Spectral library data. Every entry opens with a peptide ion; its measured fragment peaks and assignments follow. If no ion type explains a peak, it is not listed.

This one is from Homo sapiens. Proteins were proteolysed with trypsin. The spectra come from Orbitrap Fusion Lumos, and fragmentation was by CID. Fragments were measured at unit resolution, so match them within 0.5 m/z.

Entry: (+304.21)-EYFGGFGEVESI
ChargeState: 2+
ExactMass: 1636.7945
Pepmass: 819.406
mz: [434.27, 633.20, 744.27, 780.27, 801.13, 810.13, 894.27, 1005.27, 1041.20, 1191.40, 1204.33, 1290.53, 1419.47]
int: [149, 168, 273, 108, 999, 290, 120, 286, 100, 397, 170, 281, 148]
ann: ["b1", "y6", "b3", "y7", "b4", "p-H2O²⁺", "y9", "b6", "y10", "b8", "y11", "b9", "b10"]
Estimated confidence: 99%

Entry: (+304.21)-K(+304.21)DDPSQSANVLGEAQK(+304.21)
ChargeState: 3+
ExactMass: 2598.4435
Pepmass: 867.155
mz: [426.67, 451.13, 484.13, 579.20, 640.27, 650.40, 776.80, 825.80, 836.27, 837.20, 882.27, 949.40, 950.53, 967.33, 975.87, 1011.20, 1075.33, 1632.73, 1633.80]
int: [111, 179, 999, 208, 106, 220, 273, 491, 370, 206, 316, 278, 141, 213, 235, 166, 158, 221, 240]
ann: ["b2²⁺", "y1", "b3²⁺", "y2", "b6²⁺", "y3", "b9²⁺", "b10²⁺", "y5", "y5 13C", "b11²⁺", "y6", "y6 13C", "b3", "b13²⁺", "b14²⁺", "b15²⁺", "y13", "y13 13C"]
Estimated confidence: 99%